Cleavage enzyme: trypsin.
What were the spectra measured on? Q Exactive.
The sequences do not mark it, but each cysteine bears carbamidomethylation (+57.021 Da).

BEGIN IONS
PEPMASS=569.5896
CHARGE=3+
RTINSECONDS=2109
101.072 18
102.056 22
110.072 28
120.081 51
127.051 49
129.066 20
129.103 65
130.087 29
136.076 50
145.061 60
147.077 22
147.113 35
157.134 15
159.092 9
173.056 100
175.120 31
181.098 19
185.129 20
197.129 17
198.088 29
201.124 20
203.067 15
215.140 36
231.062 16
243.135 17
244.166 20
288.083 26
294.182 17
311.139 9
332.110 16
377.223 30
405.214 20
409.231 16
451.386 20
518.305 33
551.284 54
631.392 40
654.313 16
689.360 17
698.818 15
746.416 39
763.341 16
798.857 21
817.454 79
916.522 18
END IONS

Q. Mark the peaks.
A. 147.113 [y1 +K], 518.305 [y4 +TNR], 631.392 [y5 +I], 746.416 [y6 +D], 817.454 [y7 +A], 409.231 [y7++], 916.522 [y8 +V], 173.056 [b2 +DG], 288.083 [b3 +D], 129.103 [y1-H2O], 130.087 [y1-NH3], 145.061 [a2], 332.110 [internal DDT]

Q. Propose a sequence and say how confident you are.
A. DGDGDDDTVADITNRK 0.99

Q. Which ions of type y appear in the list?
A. y1, y4, y5, y6, y7 and y8.